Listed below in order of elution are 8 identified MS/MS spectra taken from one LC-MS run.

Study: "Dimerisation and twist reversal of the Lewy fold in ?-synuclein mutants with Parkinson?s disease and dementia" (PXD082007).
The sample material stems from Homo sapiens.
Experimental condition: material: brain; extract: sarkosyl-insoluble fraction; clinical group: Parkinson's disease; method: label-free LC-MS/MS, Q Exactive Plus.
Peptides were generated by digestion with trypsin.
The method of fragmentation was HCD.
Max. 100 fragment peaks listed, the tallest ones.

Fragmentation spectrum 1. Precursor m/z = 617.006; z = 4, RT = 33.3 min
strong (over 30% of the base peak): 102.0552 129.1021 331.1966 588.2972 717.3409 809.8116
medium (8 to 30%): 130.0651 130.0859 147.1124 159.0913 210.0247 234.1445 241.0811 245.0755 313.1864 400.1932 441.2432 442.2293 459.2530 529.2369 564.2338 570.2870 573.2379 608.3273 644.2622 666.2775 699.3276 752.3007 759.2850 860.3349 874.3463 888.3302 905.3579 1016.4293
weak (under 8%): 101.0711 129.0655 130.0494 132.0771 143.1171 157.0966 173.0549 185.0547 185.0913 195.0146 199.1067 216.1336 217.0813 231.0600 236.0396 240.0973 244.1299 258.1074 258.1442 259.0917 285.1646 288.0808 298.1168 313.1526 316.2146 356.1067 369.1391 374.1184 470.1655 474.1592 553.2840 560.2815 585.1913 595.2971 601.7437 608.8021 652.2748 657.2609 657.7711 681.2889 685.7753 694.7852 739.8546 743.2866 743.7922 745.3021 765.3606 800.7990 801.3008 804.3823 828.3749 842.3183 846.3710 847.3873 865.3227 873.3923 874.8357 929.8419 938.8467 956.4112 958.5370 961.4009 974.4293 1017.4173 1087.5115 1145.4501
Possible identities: {"RGADEDDEKEWGDDEEEQPSK picked at isotope +1": 0.99}
Mods: none; Species: Homo sapiens
Fragment annotation: y1 147.1124, y2 234.1445, y3 331.1966, y4 459.2530, y5 588.2972, y6 717.3409, y7 846.3710, y8 961.4009, b3 285.1646, b4 400.1932, b5 529.2369, b6 644.2622, b7 759.2850, b8 888.3302, b9 1016.4293, b10 1145.4501, b10^2+ 573.2379, b11^2+ 666.2775, b12^2+ 694.7852, b13^2+ 752.3007, b14^2+ 809.8116, b15^2+ 874.3463, b16^2+ 938.8467, y1-18 129.1021, y1-17 130.0859, y2-18 216.1336, y3-18 313.1864, y3-18^2+ 157.0966, y4-18 441.2432, y4-17 442.2293, y5-18 570.2870, y6-18 699.3276, y7-18 828.3749, b10-18^2+ 564.2338, b11-18^2+ 657.2609, b11-17^2+ 657.7711, b12-18^2+ 685.7753, b13-18^2+ 743.2866, b13-17^2+ 743.7922, b14-18^2+ 800.7990, b14-17^2+ 801.3008, b15-18^2+ 865.3227, b16-18^2+ 929.8419, a8 860.3349, internal GA 129.0655, internal GD 173.0549, internal PS 185.0913, internal DE-28 217.0813, internal DD 231.0600, internal EQ-18 240.0973, internal EE-18 241.0811, internal DE 245.0755, internal EQ 258.1074, internal EK 258.1442, internal EE 259.0917, internal GDD 288.0808, internal DEE-18 356.1067, internal DEE 374.1184, internal WGDD 474.1592, Imm-Q 101.0711, Imm-E 102.0552, Imm-W 159.0913

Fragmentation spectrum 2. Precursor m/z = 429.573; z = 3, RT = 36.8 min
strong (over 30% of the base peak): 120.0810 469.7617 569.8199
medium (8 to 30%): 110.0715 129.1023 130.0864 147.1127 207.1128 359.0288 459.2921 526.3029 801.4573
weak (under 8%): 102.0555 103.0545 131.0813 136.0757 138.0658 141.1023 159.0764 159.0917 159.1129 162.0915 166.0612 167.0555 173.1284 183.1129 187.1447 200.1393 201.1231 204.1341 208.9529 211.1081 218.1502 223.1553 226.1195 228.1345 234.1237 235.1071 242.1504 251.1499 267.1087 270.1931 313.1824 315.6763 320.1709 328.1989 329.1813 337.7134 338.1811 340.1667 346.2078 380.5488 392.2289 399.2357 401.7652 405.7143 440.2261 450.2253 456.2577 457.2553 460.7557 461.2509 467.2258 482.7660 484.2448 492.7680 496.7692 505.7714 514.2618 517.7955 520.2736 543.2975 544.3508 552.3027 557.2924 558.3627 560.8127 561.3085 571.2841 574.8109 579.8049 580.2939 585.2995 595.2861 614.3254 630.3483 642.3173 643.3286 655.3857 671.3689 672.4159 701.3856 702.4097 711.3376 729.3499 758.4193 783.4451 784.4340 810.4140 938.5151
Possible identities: {"FSLHEQQRLK picked at isotope +1": 0.99}
Mods: none; Species: Homo sapiens
Fragment annotation: y1 147.1127, y4 544.3508, y5 672.4159, y6 801.4573, y7 938.5151, y7^2+ 469.7617, y8^2+ 526.3029, y9^2+ 569.8199, b2 235.1071, y1-18 129.1023, y1-17 130.0864, y3-17^2+ 200.1393, y5-17 655.3857, y5-17^2+ 328.1989, y6-18 783.4451, y6-17 784.4340, y6-18^2+ 392.2289, y7-18^2+ 460.7557, y7-17^2+ 461.2509, y8-17^2+ 517.7955, y9-18^2+ 560.8127, y9-17^2+ 561.3085, b4-18^2+ 234.1237, a2 207.1128, internal SL-28 173.1284, internal SL-18 183.1129, internal SL 201.1231, internal LH-28 223.1553, internal LH 251.1499, internal HE 267.1087, internal RL 270.1931, internal SLH-18 320.1709, internal SLH 338.1811, internal SLHE 467.2258, Imm-E 102.0555, Imm-H 110.0715, Imm-F 120.0810

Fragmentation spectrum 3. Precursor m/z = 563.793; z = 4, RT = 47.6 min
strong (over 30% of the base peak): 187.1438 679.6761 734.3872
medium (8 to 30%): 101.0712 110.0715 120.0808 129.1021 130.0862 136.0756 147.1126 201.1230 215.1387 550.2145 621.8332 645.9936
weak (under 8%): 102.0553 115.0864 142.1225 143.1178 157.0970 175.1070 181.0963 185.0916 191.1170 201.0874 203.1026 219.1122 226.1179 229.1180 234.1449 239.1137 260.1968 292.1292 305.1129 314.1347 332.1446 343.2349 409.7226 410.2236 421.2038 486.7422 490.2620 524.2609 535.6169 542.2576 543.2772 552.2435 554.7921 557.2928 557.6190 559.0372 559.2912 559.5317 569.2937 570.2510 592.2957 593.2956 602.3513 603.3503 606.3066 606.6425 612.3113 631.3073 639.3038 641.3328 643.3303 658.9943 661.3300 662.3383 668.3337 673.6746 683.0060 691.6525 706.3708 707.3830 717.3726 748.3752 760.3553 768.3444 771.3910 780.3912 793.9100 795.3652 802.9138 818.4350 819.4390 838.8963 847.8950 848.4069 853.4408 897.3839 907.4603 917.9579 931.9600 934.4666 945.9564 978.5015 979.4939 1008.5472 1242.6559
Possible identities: {"TLTTETHPQPHFSRTSSPVK picked at isotope +1": 0.99}
Mods: none; Species: Homo sapiens
Fragment annotation: y1 147.1126, y3 343.2349, y9 1008.5472, y11 1242.6559, y11^2+ 621.8332, y13^2+ 734.3872, y14^2+ 802.9138, y14^3+ 535.6169, y15^2+ 853.4408, y15^3+ 569.2937, y16^2+ 917.9579, y16^3+ 612.3113, y17^3+ 645.9936, y18^3+ 679.6761, y19^3+ 717.3726, b2 215.1387, y1-18 129.1021, y1-17 130.0862, y14-18^2+ 793.9100, b17-18^2+ 945.9564, a2 187.1438, precursor-18^4+ 559.0372, internal SP-28 157.0970, internal TT-28 175.1070, internal SP 185.0916, internal TT 203.1026, internal PQ 226.1179, internal TH 239.1137, internal TTE-18 314.1347, internal TTE 332.1446, Imm-Q 101.0712, Imm-E 102.0553, Imm-H 110.0715, Imm-F 120.0808, precursor-18^4+ iso1 559.2912

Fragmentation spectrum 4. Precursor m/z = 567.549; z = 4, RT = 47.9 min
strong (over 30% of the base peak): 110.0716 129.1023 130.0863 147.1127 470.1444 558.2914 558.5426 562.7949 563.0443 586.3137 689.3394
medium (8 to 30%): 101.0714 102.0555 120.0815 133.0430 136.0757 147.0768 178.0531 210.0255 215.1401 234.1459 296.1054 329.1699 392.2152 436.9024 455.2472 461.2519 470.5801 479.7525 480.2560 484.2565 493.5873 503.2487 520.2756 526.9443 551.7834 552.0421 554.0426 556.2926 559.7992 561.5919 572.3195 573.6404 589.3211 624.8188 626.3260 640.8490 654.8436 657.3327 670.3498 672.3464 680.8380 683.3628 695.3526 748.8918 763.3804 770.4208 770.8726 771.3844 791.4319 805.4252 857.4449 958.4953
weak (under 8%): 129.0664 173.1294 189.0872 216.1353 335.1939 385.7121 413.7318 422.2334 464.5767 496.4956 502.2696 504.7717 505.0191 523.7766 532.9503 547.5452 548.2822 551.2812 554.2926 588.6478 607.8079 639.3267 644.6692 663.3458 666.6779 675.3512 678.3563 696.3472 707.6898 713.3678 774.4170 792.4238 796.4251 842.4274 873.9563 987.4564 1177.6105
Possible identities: {"TRSLPDRTPFHTSLHQGTSK picked at isotope +1": 0.99}
Mods: none; Species: Homo sapiens
Fragment annotation: y1 147.1127, y2 234.1459, y3 335.1939, y4 392.2152, y5 520.2756, y6 657.3327, y6^2+ 329.1699, y7 770.4208, y7^2+ 385.7121, y8 857.4449, y9 958.4953, y9^2+ 479.7525, y10^2+ 548.2822, y14^3+ 532.9503, b6 670.3498, b7^2+ 413.7318, b10^2+ 586.3137, b11^2+ 654.8436, b11^3+ 436.9024, b12^3+ 470.5801, b13^2+ 748.8918, b14^2+ 805.4252, b15^2+ 873.9563, b17^3+ 644.6692, b18^3+ 678.3563, y1-18 129.1023, y1-17 130.0863, y2-18 216.1353, y5-18 502.2696, y5-17 503.2487, y6-18 639.3267, b8-18^2+ 455.2472, b14-18^2+ 796.4251, precursor-18^4+ 562.7949, precursor-17^4+ 563.0443, internal TS 189.0872, Imm-Q 101.0714, Imm-H 110.0716, Imm-F 120.0815, y9^2+ iso1 480.2560

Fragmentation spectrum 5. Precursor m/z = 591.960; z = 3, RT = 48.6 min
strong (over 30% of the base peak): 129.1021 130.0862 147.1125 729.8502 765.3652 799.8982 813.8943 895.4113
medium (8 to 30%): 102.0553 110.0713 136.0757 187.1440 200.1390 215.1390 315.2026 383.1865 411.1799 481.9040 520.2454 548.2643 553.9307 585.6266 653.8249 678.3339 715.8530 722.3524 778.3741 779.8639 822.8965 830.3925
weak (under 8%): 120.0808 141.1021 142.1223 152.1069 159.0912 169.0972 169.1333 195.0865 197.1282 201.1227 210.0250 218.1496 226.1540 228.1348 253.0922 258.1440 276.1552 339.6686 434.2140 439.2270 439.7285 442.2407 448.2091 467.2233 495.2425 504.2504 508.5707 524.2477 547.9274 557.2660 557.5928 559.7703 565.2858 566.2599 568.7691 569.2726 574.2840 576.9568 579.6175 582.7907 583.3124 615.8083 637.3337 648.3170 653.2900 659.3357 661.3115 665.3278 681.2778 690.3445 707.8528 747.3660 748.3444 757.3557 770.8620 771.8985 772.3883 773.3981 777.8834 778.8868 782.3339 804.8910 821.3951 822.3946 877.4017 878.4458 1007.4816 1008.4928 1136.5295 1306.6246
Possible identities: {"LTDHGLEEISSC[+57.0215]RQK picked at isotope +1": 0.99}
Mods: carbamidomethylation on C12; Species: Homo sapiens
Fragment annotation: y1 147.1125, y5 678.3339, y5^2+ 339.6686, y6 765.3652, y6^2+ 383.1865, y7 878.4458, y7^2+ 439.7285, y8 1007.4816, y8^2+ 504.2504, y9 1136.5295, y9^2+ 568.7691, y11 1306.6246, y11^2+ 653.8249, y12^2+ 722.3524, y12^3+ 481.9040, y13^2+ 779.8639, y13^3+ 520.2454, y14^2+ 830.3925, y14^3+ 553.9307, b2 215.1390, b4 467.2233, b5 524.2477, b6 637.3337, b8 895.4113, b8^2+ 448.2091, b9 1008.4928, b10^2+ 548.2643, y1-18 129.1021, y1-17 130.0862, y2-17 258.1440, y4-17 574.2840, y5-17 661.3115, y6-18 747.3660, y6-17 748.3444, y8-18^2+ 495.2425, y9-18^2+ 559.7703, y13-18^2+ 770.8620, y14-18^2+ 821.3951, b2-18 197.1282, b8-18 877.4017, a2 187.1440, a4 439.2270, precursor-18^3+ 585.6266, internal HG 195.0865, internal IS 201.1227, internal DH 253.0922, Imm-E 102.0553, Imm-H 110.0713, y9^2+ iso1 569.2726

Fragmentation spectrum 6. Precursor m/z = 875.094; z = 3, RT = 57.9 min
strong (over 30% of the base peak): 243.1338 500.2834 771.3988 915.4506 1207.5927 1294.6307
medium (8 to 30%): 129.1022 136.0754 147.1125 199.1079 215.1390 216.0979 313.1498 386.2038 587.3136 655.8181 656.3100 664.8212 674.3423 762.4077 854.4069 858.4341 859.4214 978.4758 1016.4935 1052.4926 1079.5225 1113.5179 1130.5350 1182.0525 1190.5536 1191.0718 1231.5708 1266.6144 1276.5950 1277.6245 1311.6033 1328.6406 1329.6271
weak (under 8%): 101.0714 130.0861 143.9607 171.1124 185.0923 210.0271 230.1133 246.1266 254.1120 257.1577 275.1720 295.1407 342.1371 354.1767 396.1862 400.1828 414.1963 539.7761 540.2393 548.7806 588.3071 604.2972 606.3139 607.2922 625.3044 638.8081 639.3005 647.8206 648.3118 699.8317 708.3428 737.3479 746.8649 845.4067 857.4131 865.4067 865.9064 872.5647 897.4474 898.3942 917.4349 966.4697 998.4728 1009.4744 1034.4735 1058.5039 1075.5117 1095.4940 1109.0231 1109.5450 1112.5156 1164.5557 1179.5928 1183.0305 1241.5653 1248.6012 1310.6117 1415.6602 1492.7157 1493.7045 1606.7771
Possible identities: {"LEYTVRTDTQSPTNTGSPSSPQQK picked at isotope +1": 0.99}
Mods: none; Species: Homo sapiens
Fragment annotation: y1 147.1125, y2 275.1720, y4 500.2834, y5 587.3136, y6 674.3423, y7 771.3988, y7^2+ 386.2038, y8 858.4341, y9 915.4506, y10 1016.4935, y11 1130.5350, y12 1231.5708, y13 1328.6406, y13^2+ 664.8212, y14 1415.6602, y14^2+ 708.3428, y20^2+ 1058.5039, y21^2+ 1109.0231, y22^2+ 1190.5536, b2 243.1338, b5 606.3139, b6 762.4077, b8 978.4758, b9 1079.5225, b10 1207.5927, b10^2+ 604.2972, b11 1294.6307, b11^2+ 647.8206, b13 1492.7157, b13^2+ 746.8649, b14 1606.7771, b15^2+ 854.4069, y1-18 129.1022, y1-17 130.0861, y2-18 257.1577, y9-18 897.4474, y10-18 998.4728, y11-18 1112.5156, y11-17 1113.5179, y12-18^2+ 607.2922, y13-18 1310.6117, y13-17 1311.6033, y13-18^2+ 655.8181, y13-17^2+ 656.3100, y14-17^2+ 699.8317, y22-17^2+ 1182.0525, b5-18 588.3071, b11-18 1276.5950, b11-17 1277.6245, b11-18^2+ 638.8081, b11-17^2+ 639.3005, b15-18^2+ 845.4067, b17-18^2+ 917.4349, b18-17^2+ 966.4697, b19-18^2+ 1009.4744, a2 215.1390, a10 1179.5928, internal PT-28 171.1124, internal SP 185.0923, internal PT 199.1079, internal QS 216.0979, internal TQ 230.1133, internal QSP-18 295.1407, internal QSP 313.1498, internal PQQ 354.1767, internal SPTN 400.1828, internal TQSP 414.1963, Imm-Q 101.0714, Imm-Y 136.0754

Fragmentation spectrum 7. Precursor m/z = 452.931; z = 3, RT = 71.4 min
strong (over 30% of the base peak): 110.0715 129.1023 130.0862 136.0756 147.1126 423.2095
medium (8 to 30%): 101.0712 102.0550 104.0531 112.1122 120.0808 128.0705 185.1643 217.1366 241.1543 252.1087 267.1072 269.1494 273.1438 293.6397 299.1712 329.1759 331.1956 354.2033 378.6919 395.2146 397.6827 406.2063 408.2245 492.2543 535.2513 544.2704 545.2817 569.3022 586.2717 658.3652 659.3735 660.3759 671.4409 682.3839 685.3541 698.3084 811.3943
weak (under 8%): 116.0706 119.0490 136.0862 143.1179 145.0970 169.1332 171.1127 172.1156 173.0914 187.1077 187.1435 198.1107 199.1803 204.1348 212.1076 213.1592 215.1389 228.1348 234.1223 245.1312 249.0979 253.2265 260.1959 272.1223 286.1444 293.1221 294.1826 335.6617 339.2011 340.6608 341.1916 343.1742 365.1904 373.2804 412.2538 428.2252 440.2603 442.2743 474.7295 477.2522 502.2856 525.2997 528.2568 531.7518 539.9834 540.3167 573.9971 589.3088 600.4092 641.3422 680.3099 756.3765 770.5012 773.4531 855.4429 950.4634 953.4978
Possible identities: {"REHYVAVQLLK picked at isotope +1": 0.99}
Mods: none; Species: Homo sapiens
Fragment annotation: y1 147.1126, y2 260.1959, y3 373.2804, y3^2+ 187.1435, y5 600.4092, y6 671.4409, b3 423.2095, b3^2+ 212.1076, b4 586.2717, b4^2+ 293.6397, b5^2+ 343.1742, b6 756.3765, b6^2+ 378.6919, b7 855.4429, b7^2+ 428.2252, b8^2+ 492.2543, y1-18 129.1023, y1-17 130.0862, a3 395.2146, internal AVQ 299.1712, internal AVQL 412.2538, Imm-Q 101.0712, Imm-E 102.0550, Imm-H 110.0715, Imm-Y 136.0756

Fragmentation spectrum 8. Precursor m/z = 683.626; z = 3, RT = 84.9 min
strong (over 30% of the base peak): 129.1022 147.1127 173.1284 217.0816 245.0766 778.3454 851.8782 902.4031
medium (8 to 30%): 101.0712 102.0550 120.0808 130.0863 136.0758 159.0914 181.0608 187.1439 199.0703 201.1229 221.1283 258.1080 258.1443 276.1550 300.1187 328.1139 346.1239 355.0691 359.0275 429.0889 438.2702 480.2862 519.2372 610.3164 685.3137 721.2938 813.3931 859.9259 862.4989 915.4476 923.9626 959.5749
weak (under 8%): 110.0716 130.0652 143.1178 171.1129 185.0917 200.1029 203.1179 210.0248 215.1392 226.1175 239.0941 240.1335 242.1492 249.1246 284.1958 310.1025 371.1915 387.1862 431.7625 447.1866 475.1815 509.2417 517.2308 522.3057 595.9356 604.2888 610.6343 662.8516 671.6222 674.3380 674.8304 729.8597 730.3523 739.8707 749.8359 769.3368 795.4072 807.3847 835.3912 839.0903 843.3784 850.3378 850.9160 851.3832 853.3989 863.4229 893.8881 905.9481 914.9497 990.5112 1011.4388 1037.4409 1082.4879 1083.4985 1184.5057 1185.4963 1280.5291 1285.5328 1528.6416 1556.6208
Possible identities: {"DETFGEYRSLESDNEEK picked at isotope +1": 0.99}
Mods: none; Species: Homo sapiens
Fragment annotation: y1 147.1127, y2 276.1550, y4 519.2372, y6 721.2938, y7 850.3378, y11^2+ 685.3137, y12^2+ 749.8359, y13^2+ 778.3454, y14^2+ 851.8782, y15^2+ 902.4031, b2 245.0766, b3 346.1239, y1-18 129.1022, y1-17 130.0863, y2-18 258.1443, y3-18 387.1862, y13-18^2+ 769.3368, y15-17^2+ 893.8881, b3-18 328.1139, b4-18 475.1815, a2 217.0816, internal SL-28 173.1284, internal SL 201.1229, internal TF-28 221.1283, internal TF 249.1246, Imm-E 102.0550, Imm-F 120.0808, Imm-Y 136.0758